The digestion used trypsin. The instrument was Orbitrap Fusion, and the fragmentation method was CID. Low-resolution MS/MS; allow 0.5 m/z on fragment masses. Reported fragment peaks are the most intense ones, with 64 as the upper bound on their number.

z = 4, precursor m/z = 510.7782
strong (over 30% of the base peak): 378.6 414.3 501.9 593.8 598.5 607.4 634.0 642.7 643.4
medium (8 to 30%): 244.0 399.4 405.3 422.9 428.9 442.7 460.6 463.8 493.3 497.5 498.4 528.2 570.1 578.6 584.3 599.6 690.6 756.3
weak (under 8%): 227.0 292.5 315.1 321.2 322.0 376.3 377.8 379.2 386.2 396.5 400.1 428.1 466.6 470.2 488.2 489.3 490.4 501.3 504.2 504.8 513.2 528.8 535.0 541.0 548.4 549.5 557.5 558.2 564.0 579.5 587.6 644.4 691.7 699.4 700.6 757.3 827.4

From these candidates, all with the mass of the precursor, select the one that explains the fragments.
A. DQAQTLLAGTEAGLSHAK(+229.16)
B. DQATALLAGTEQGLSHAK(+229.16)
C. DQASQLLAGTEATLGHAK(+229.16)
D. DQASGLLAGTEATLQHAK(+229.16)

Option C: DQASQLLAGTEATLGHAK(+229.16). Totals of matched b and y ions: 8 for A, 9 for B, 23 for C and 13 for D.

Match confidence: secure
Labelled peaks: b2-NH3 at 227.0, b2 at 244.0, b3 at 315.1, y1 at 376.3, b8++ at 414.3, b9++ at 442.7, y7++ at 463.8, b10++ at 493.3, y9++ at 578.6, y3 at 584.3, y10++ at 607.4, y11++ at 642.7, y12-H2O++ at 690.6, y12++ at 699.4, b7 at 756.3, b7 M+1 at 757.3, b8 at 827.4